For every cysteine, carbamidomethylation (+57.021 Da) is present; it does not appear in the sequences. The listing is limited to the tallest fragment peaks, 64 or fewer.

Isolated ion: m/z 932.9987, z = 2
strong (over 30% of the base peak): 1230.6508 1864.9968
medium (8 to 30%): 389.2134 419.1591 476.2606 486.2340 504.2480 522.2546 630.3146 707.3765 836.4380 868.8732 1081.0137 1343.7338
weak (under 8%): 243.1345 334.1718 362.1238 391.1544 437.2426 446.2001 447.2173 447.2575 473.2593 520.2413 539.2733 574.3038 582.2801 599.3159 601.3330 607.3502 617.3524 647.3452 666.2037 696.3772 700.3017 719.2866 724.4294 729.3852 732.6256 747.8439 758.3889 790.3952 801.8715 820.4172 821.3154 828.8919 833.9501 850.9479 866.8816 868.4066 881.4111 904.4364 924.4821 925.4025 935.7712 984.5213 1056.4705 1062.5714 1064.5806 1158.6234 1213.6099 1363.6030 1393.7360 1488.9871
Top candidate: ISTYGLPAGGIQPHPQTK, low
Precursor neutral mass: 1863.983 Da
Assignments: 1230.6508 -> y12, 707.3765 -> y6, 1343.7338 -> y13, 522.2546 -> b5, 504.2480 -> b5-H2O, 476.2606 -> IQPH internal, 447.2173 -> b4-H2O, 1062.5714 -> y10, 1158.6234 -> b12, 924.4821 -> p-NH3^2+, 1213.6099 -> y12-NH3, 850.9479 -> b17-H2O^2+, 334.1718 -> YGL internal

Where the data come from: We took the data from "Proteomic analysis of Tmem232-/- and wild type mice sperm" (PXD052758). Source organism: Mus musculus. Sample conditions: material: sperm from caudal epididymis; time: 8 weeks old; multiplexed genotypes: Tmem232 knockout and wild type. Cleaved with trypsin. These spectra were measured on timsTOF Pro. Charge deconvolution was applied to those fragments whose charge was readable.